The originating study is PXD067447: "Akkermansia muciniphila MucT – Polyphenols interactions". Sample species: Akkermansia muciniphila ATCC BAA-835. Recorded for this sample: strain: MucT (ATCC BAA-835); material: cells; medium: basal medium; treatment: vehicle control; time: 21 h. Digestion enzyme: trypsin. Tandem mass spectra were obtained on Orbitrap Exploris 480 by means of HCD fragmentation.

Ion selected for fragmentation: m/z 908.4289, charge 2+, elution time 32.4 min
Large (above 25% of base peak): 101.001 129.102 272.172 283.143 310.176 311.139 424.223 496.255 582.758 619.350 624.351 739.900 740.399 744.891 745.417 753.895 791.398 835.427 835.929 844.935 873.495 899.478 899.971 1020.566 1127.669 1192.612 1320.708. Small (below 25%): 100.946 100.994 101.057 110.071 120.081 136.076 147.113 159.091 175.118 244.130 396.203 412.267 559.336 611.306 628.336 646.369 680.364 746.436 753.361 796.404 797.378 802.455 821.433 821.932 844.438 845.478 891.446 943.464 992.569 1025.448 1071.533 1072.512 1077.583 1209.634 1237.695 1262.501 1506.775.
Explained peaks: 120.08 imm. F; 136.08 imm. Y; 175.12 y1; 272.17 y2; 283.14 a2; 311.14 b2; 424.22 b3; 582.76 y9++; 611.31 y5-NH3; 628.34 y5; 753.36 y12++; 791.40 y6; 1025.45 b8; 1262.50 y10-NH3
Hits: {"FYLLDEEDYPCRPR": "90%"}
PTMs: none | Formula: C82H118N20O25S | Error: +7.4 ppm | Matched intensity: 19% | Source protein: 3'-5' exonuclease (Amuc_0573, B2UPD3) | Species: Akkermansia muciniphila | Stretches of unproven order: F1-Y2, L4-D5, E6-D8, P10-R12
Likely co-fragmented peptide: RAAIFSVGAFGDKWYK (2+), giving 147.11 y1; 310.18 y2; 412.27 b4; 496.26 y3; 559.34 b5; 624.35 y4; 646.37 b6; 796.40 y6; 802.46 b8; 873.50 b9; 943.46 y7; 1020.57 b10; 1077.58 b11; 1192.61 b12; 1320.71 b13; 1506.78 b14